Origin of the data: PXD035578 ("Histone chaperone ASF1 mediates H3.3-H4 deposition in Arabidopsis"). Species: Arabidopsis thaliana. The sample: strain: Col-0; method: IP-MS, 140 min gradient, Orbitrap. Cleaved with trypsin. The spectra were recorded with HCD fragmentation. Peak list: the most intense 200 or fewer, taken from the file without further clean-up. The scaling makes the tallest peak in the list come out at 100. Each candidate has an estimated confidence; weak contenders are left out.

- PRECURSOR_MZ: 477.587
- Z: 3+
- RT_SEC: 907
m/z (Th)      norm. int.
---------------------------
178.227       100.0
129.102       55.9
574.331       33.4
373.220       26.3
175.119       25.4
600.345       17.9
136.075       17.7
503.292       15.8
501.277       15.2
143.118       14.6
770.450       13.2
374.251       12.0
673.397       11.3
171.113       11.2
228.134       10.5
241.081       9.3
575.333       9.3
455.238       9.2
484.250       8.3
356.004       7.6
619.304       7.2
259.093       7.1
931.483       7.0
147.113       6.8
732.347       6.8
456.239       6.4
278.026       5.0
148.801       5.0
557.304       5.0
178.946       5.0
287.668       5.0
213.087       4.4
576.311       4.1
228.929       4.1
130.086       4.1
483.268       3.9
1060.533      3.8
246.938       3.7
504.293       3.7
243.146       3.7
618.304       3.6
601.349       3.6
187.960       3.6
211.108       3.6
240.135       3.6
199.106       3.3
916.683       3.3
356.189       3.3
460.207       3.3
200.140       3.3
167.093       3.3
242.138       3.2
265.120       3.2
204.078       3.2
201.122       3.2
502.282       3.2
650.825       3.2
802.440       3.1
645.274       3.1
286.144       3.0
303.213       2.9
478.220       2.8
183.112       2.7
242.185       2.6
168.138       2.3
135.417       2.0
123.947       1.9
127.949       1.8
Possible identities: {"LKEEEEVAEAKR": "firm, 98%"}
Theoretical neutral mass: 1429.7413 Da
Matched intensity: 24%
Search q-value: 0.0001
Precursor neutral mass: 1429.739 Da
Assigned peaks: 175.119 y1, 242.185 b2, 243.146 y4-H2O^2+, 287.668 y5^2+, 303.213 y2, 374.251 y3, 503.292 y4, 504.293 y4 isotope, 557.304 y5-NH3, 574.331 y5, 575.333 y5 isotope, 650.825 y11-NH3^2+, 673.397 y6, 802.440 y7, 931.483 y8, 1060.533 y9